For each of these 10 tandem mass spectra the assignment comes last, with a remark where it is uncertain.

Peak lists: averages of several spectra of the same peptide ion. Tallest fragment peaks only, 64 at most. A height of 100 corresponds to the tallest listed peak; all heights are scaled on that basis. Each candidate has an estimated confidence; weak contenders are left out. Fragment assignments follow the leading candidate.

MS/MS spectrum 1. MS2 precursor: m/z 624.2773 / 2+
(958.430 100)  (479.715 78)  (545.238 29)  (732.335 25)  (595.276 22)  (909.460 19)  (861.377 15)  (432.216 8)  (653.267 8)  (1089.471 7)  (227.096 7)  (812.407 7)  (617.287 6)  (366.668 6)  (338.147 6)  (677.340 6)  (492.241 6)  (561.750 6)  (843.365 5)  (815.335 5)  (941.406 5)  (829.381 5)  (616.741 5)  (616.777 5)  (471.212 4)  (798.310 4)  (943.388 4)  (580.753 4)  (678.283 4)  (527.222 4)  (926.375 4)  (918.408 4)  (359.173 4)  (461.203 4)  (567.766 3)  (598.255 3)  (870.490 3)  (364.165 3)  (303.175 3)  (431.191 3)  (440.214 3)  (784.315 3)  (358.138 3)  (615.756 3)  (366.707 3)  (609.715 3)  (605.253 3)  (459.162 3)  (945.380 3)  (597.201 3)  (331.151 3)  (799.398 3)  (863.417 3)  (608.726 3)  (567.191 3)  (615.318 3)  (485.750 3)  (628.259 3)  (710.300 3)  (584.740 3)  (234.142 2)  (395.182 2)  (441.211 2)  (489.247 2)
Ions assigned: {"958.430": "y7", "479.715": "y7++", "545.238": "y8++", "732.335": "y5", "595.276": "y4", "861.377": "y6", "432.216": "y3", "653.267": "b6", "1089.471": "y8", "227.096": "int(PE)", "366.668": "y5++", "843.365": "y6-H2O", "941.406": "y7-NH3", "471.212": "y7-NH3++", "798.310": "b7-H2O", "580.753": "y9++", "527.222": "int(PEHY)", "303.175": "y2", "431.191": "y6++", "784.315": "int(PEHYEQ)", "358.138": "int(MPE)", "615.756": "p-NH3++", "945.380": "b8"}
Potential peptides:
1) SAMPEHYEQR, 99%
Explained intensity: 68%

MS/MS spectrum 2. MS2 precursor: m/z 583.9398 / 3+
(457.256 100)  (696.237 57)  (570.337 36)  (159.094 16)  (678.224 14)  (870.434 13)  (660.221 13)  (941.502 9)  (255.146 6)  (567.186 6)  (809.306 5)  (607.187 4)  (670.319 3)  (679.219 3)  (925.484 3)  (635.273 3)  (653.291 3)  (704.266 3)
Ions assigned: {"457.256": "y4", "696.237": "b6", "570.337": "y5", "159.094": "immonium W", "678.224": "b6-H2O", "941.502": "y8", "255.146": "y2-NH3", "809.306": "b7", "607.187": "b5-H2O", "679.219": "b6-NH3"}
Potential peptides:
1) (ac)-SSM(ox)M(ox)NALANWLANPR, 90%
Explained intensity: 84%

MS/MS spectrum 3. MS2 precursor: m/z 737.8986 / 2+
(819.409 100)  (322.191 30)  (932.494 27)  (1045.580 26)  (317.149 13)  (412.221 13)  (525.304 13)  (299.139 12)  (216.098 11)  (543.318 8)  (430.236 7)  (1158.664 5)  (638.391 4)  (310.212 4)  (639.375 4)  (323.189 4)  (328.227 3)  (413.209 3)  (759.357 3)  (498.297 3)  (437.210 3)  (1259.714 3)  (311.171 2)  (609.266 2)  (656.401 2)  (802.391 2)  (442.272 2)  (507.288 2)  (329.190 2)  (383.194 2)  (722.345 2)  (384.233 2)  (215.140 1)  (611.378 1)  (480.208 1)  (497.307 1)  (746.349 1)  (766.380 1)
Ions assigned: {"819.409": "y7", "322.191": "y2", "932.494": "y8", "1045.580": "y9", "317.149": "b3", "412.221": "b4-H2O", "525.304": "b5-H2O", "299.139": "b3-H2O", "216.098": "b2", "543.318": "b5", "430.236": "b4", "1158.664": "y10", "638.391": "b6-H2O", "310.212": "int(TLL-H2O)", "639.375": "b6-NH3", "323.189": "y2 isotope", "328.227": "int(TLL)", "413.209": "b4-NH3", "1259.714": "y11", "311.171": "int(NTL-H2O)", "609.266": "y5", "656.401": "b6", "802.391": "y7-NH3", "442.272": "int(NTLL)", "329.190": "int(NTL)", "383.194": "int(PLGD)", "722.345": "y6", "215.140": "int(TL)"}
Potential peptides:
1) TNTLLIPLGDDFR, 99%
Explained intensity: 94%

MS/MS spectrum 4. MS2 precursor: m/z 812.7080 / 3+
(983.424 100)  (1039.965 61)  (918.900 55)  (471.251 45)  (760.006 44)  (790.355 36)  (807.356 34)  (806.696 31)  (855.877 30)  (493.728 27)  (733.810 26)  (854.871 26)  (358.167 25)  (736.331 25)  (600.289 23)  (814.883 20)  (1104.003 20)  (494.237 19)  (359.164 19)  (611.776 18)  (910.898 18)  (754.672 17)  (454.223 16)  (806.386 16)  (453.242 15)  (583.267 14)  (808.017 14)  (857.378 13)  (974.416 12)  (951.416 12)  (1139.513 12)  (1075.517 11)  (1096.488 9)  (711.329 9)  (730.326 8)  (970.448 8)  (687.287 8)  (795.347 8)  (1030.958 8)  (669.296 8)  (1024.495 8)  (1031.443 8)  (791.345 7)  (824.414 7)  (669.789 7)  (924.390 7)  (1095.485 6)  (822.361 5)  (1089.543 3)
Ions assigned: {"983.424": "y17++", "1039.965": "y18++", "918.900": "y16++", "471.251": "b5", "760.006": "y20+++", "790.355": "y14++", "806.696": "p-H2O+++", "733.810": "y13++", "854.871": "y15++", "358.167": "b4", "736.331": "y19+++", "600.289": "b6", "1104.003": "y19++", "611.776": "y11++", "454.223": "b5-NH3", "453.242": "b5-H2O", "583.267": "b6-NH3", "857.378": "b8", "974.416": "y17-H2O++", "951.416": "y17-CH4SO++", "1139.513": "y20++", "1075.517": "y10", "711.329": "y6", "1030.958": "y18-H2O++", "669.296": "y12++", "1031.443": "y18-NH3++", "824.414": "y7", "669.789": "y12++ isotope", "1095.485": "y19-NH3++"}
Potential peptides:
1) SAAQLEQEIEDM(ox)GGHLNAYTSR, 99%
Explained intensity: 71%

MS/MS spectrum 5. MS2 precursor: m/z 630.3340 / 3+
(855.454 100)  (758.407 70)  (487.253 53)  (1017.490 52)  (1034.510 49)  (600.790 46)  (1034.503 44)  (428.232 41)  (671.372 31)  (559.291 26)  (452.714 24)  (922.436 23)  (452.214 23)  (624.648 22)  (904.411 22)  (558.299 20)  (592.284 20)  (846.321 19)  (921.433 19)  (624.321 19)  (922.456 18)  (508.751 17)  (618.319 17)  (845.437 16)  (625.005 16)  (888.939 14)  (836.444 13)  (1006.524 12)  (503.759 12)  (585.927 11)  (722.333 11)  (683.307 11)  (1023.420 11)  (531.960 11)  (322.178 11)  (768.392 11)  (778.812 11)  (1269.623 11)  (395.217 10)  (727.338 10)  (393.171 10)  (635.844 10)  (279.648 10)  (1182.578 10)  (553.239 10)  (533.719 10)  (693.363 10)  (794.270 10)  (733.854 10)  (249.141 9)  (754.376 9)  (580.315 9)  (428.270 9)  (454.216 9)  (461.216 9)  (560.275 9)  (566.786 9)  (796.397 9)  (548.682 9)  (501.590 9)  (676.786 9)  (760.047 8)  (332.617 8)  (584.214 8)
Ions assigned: {"855.454": "y8", "758.407": "y7", "487.253": "y4", "1017.490": "b10-NH3", "1034.510": "b10", "600.790": "b12-H2O++", "428.232": "y8++", "671.372": "y6", "452.714": "b9-H2O++ isotope", "452.214": "b9-H2O++", "624.648": "p-NH3+++", "904.411": "b9-NH3", "558.299": "y5", "921.433": "b9", "624.321": "p-H2O+++", "508.751": "b10-H2O++", "845.437": "y16++", "836.444": "y16-H2O++", "1006.524": "a10", "322.178": "int(IHA)", "1269.623": "y12", "279.648": "y5++", "461.216": "b9++"}
Potential peptides:
1) QAAVIHADDLPSLAPQSR, 90%
Explained intensity: 57%

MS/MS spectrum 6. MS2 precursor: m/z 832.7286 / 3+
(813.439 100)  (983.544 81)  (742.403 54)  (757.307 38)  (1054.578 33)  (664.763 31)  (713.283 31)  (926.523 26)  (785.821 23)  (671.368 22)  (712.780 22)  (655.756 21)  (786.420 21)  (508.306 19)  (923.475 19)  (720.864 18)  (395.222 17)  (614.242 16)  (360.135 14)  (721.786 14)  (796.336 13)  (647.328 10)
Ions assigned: {"813.439": "y7", "983.544": "y9", "742.403": "y6", "757.307": "b14++", "1054.578": "y10", "664.763": "b12++", "713.283": "b13-H2O++ isotope", "926.523": "y8", "785.821": "b15++", "671.368": "y5", "712.780": "b13-H2O++", "655.756": "b12-H2O++", "508.306": "y4", "395.222": "y3", "614.242": "b11++", "360.135": "b3", "721.786": "b13++", "796.336": "b7"}
Potential peptides:
1) TEEEAVHMANDTNAGLAAYIFTK, 99%
Explained intensity: 90%

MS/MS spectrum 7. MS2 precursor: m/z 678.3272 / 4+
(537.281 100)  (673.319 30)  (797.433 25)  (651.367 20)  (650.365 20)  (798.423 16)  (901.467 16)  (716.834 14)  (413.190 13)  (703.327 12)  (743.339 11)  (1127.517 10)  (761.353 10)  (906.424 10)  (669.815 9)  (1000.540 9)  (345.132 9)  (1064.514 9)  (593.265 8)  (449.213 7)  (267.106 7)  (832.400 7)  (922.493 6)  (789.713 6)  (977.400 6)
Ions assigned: {"537.281": "y5", "673.319": "y12++", "797.433": "y7", "650.365": "y6", "798.423": "y7 isotope", "716.834": "y13++", "1127.517": "b19-NH3++", "906.424": "y16++", "345.132": "b3", "449.213": "y12+++", "267.106": "int(HE)", "832.400": "y21+++"}
Potential peptides:
1) SQELFFFHELSPGSC(cam)FFLPHGAR, 90%
Explained intensity: 65%

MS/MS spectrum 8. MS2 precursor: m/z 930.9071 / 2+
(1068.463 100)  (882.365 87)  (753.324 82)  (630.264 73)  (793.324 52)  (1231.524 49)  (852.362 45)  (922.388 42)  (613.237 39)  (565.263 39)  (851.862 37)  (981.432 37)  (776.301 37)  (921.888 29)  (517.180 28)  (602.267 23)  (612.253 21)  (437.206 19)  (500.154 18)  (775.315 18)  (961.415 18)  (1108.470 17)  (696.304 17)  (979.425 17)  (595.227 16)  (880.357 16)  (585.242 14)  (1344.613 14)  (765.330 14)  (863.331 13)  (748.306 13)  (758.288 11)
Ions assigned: {"1068.463": "y9", "882.365": "y7", "753.324": "y6", "630.264": "b6", "793.324": "b7", "1231.524": "y10", "852.362": "a8", "922.388": "p-NH3++", "613.237": "b6-NH3", "565.263": "y4", "851.862": "y14++", "981.432": "y8", "776.301": "b7-NH3", "921.888": "p-H2O++", "517.180": "b5", "602.267": "a6", "612.253": "b6-H2O", "437.206": "y3", "500.154": "b5-NH3", "775.315": "b7-H2O", "961.415": "b9-H2O", "1108.470": "b10", "696.304": "y5", "979.425": "b9", "880.357": "b8", "1344.613": "y11", "765.330": "a7", "863.331": "b8-NH3"}
Potential peptides:
1) SAEN(deam)NLYSVEGMQFDR, 80%
2) SAENN(deam)LYSVEGMQFDR, 20%

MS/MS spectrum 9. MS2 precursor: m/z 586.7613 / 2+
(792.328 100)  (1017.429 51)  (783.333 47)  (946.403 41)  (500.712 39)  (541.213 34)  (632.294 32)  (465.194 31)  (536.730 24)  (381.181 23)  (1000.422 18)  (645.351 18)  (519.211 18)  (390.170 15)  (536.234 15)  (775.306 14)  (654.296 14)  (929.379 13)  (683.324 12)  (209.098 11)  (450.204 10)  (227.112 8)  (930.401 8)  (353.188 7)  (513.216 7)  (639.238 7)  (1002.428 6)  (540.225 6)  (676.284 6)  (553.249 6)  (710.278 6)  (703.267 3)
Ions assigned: {"792.328": "y6", "1017.429": "b9", "783.333": "b7", "946.403": "b8", "500.712": "y8++", "541.213": "b5", "632.294": "y5", "465.194": "y7++", "381.181": "b4", "1000.422": "y8", "519.211": "y4", "390.170": "y3", "536.234": "y9++", "654.296": "b6", "929.379": "y7", "209.098": "y2-H2O", "227.112": "y2", "353.188": "a4", "513.216": "a5"}
Potential peptides:
1) TAAHC(cam)IEYAH, 99%
Explained intensity: 81%

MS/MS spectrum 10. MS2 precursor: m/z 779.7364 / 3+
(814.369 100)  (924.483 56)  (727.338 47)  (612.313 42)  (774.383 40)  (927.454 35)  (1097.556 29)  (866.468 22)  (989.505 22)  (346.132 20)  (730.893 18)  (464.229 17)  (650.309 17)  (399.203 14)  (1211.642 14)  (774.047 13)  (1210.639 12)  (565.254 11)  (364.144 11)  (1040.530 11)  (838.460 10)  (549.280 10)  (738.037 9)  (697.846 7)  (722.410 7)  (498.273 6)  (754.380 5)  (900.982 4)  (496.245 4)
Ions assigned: {"814.369": "y8", "727.338": "y7", "612.313": "y6", "927.454": "y9", "1097.556": "y11", "866.468": "y17++", "346.132": "b3-NH3", "730.893": "y14++", "464.229": "y9++", "399.203": "y3", "1211.642": "y12 isotope", "774.047": "p-NH3+++", "1210.639": "y12", "1040.530": "y10", "549.280": "y11++", "498.273": "y4"}
Potential peptides:
1) QSFQDGTLHLIGLLSDGGVHSR, 99%
Explained intensity: 67%

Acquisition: Sampled organism(s): Zea mays. Fragmentation was done with CID.